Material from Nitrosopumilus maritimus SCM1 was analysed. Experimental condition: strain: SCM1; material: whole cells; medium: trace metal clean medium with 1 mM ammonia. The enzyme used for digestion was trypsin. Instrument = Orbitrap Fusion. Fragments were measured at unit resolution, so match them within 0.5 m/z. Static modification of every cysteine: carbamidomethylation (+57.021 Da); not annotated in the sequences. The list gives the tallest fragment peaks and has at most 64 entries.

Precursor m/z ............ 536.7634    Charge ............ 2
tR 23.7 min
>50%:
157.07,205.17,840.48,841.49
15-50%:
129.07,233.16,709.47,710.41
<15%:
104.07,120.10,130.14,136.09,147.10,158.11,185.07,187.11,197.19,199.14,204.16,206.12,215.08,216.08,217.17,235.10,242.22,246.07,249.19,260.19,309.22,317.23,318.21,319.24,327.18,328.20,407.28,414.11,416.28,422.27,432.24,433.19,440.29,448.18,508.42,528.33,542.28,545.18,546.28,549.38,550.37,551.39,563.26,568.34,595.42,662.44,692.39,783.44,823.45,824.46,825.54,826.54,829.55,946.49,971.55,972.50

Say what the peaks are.
  104.07 immonium M
  120.10 immonium F
  129.07 y1-H2O+
  147.10 y1+
  205.17 a2+
  215.08 b2-H2O+
  233.16 b2+
  242.22 y2-H2O+
  260.19 y2+
  407.28 y3+
  508.42 y4+
  595.42 y5+
  692.39 y6-NH3+
  709.47 y6+
  710.41 y6+ isotope
  823.45 y7-NH3+
  824.46 y7-NH3+ isotope
  840.48 y7+
  841.49 y7+ isotope
  971.55 y8+
  972.50 y8+ isotope

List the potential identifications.
  TMMNSTFLK	0.99